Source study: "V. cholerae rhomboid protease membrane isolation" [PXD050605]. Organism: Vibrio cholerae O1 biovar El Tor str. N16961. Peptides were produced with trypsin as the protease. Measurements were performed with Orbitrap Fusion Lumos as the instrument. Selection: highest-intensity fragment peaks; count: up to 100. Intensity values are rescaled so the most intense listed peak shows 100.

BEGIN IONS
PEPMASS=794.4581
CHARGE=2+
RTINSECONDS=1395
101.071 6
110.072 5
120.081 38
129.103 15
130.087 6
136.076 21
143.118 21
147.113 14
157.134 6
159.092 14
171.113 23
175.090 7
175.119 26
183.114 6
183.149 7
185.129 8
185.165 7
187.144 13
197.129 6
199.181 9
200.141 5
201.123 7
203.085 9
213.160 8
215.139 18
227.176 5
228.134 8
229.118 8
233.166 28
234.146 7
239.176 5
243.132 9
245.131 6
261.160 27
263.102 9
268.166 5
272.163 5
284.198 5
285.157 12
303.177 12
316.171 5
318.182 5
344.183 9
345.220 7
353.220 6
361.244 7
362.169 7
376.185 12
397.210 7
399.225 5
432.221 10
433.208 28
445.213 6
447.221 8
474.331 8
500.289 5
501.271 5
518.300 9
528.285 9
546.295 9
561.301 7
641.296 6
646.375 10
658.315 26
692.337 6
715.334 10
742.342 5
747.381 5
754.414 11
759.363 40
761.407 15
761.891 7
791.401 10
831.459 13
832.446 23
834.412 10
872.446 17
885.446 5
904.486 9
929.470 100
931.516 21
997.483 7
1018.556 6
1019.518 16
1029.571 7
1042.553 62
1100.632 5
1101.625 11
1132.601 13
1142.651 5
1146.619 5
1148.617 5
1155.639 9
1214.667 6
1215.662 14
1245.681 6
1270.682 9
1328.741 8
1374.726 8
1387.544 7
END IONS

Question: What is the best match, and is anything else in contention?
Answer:
  IFLNGLVANGDLTLK (confident)

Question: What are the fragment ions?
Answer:
120.081	F immonium
129.103	y1-H2O+
130.087	y1-NH3+
147.113	y1+
233.166	a2+
261.160	b2+
361.244	y3+
474.331	y4+
528.285	b5-NH3+
646.375	y6+
831.459	y8+
1100.632	y11+
1214.667	y12+

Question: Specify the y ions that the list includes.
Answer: y1, y3, y4, y6, y8, y11 and y12.

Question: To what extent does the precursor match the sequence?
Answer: m/z (calc) = 794.4589; error = -1.0 ppm.

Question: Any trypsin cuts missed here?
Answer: No missed cleavages.